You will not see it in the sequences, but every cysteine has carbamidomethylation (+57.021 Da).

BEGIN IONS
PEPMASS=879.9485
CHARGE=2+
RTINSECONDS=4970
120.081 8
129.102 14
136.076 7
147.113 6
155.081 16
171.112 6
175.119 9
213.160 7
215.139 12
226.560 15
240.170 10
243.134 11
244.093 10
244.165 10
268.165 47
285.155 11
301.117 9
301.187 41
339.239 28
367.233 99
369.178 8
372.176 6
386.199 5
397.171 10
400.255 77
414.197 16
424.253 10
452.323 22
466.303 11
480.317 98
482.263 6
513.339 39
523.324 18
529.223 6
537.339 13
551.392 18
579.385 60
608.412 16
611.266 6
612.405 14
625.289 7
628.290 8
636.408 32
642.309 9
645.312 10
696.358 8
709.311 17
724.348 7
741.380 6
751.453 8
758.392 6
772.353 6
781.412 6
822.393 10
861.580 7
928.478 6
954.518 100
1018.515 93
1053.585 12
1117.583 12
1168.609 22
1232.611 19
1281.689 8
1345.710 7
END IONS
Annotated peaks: y1 +R = 175.12 | y6 = 709.31 | y7 +I = 822.39 | y9 +PV = 1018.52 | y10 +V = 1117.58 | y11 +D = 1232.61 | b2 +LG = 171.11 | b3 +N = 285.16 | b4 +E = 414.20 | b6 +LD = 642.31 | b7 +V = 741.38 | y6-CH4SO = 645.31 | y7-CH4SO = 758.39 | y9-CH4SO = 954.52 | y10-CH4SO = 1053.59 | y11-CH4SO = 1168.61 | y12-CH4SO = 1281.69 | b4-NH3 = 397.17 | b7-NH3 = 724.35 | a4 = 386.20
Putative IDs:
1. LGNELDVPVIGLGCM[Oxidation]R (high)
Modified residues: oxidation on M15
Chemical formula: C74H127N21O24S2
Explained intensity: 31%
Bonds covered: 9 of 15
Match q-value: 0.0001
Protein match: Oxidoreductase (Ferpe_1732, H9UE42)
Position in protein: 6-21
Organism: Fervidobacterium pennivorans
Observed mass: 1757.882 Da

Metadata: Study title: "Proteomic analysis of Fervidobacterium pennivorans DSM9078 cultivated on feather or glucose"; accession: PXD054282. Organism of origin: Fervidobacterium pennivorans DSM 9078. Proteins were extracted by bead-beating, briefly run into SDS-PAGE as a single band, alkylated and digested with trypsin. Peptides were analysed on an Orbitrap Exploris 480 in data-dependent mode and quantified by spectral counting. Experimental condition: strain: DSM 9078; genome: CP003260. The protease here was trypsin. Spectra were acquired on Orbitrap Exploris 480.